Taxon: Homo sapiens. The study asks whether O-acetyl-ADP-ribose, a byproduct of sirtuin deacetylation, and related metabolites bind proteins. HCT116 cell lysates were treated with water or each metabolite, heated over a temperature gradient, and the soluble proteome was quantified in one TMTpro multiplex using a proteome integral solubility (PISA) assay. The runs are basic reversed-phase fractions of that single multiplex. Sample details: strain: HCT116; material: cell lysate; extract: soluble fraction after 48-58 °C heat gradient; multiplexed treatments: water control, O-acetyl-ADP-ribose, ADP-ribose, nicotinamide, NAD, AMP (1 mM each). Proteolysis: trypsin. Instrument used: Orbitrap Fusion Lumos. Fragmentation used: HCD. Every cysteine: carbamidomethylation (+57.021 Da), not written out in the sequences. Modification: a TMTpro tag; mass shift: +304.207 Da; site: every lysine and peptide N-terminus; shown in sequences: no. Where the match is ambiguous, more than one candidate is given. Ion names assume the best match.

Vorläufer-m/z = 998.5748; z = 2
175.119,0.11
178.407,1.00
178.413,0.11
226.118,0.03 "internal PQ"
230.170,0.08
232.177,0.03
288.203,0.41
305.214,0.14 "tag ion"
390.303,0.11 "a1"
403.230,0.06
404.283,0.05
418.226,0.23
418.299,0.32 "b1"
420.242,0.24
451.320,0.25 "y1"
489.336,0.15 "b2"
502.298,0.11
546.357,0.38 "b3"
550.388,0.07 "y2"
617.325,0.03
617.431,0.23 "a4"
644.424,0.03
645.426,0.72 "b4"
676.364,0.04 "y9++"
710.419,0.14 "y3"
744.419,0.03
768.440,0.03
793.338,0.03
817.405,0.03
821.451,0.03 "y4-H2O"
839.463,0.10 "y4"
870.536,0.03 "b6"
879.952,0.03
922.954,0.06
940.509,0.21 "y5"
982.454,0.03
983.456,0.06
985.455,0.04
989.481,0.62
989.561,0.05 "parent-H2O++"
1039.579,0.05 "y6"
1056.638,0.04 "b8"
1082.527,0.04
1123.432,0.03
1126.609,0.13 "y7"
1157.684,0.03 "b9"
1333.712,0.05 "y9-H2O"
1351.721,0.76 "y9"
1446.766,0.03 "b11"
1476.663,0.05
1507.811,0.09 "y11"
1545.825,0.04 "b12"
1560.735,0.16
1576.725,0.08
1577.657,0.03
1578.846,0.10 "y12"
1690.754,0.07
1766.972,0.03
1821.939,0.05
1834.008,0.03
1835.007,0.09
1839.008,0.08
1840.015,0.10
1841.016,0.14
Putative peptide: IAGVPQSVTECVK
Probability correct: 99%
Modified residues: only the fixed ones
Formula: C75[13C]14H152N18[15N]4O26S
Calculated monoisotopic mass: 1995.1320 Da
Mass error: +1.5 ppm
Backbone bonds with an ion: 11 of 12
From protein: Poly(rC)-binding protein 1 (PCBP1, Q15365)
Residues: 148-160
Taxon: Homo sapiens
Peptide ends: one end was not made by the enzyme
Order not fixed by the main ion series: P5-Q6